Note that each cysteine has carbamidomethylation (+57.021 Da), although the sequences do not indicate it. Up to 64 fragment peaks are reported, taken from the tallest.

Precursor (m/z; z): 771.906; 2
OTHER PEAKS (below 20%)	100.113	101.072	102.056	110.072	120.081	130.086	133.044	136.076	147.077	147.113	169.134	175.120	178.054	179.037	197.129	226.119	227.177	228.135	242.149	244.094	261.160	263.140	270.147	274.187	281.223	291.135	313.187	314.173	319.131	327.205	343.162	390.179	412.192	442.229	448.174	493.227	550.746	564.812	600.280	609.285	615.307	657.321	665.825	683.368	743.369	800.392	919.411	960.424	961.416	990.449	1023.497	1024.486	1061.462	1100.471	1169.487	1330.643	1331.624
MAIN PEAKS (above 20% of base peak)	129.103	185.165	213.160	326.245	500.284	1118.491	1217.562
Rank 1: VILVGTCGQDPEVR
Confidence in the match: almost certain, 99%
Modifications: only the fixed ones
Calculated monoisotopic mass: 1541.7872 Da
Share of listed intensity explained: 63%
Bond coverage: 11 of 13
Measured neutral mass: 1541.797 Da
Peak labels: {"101.072": "imm Q", "102.056": "imm E", "133.044": "imm C(cam)", "175.120": "y1", "185.165": "a2", "213.160": "b2", "227.177": "IL internal", "244.094": "QD internal", "274.187": "y2", "326.245": "b3", "500.284": "y4", "550.746": "y10-H2O(2+)", "600.280": "y11-H2O(2+)", "609.285": "y11(2+)", "615.307": "y5", "665.825": "y12(2+)", "743.369": "y6", "800.392": "y7", "960.424": "y8", "1061.462": "y9", "1118.491": "y10", "1217.562": "y11", "1330.643": "y12"}

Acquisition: Proteins were subjected to digestion with trypsin. The spectra come from Q Exactive, and fragmentation was by HCD.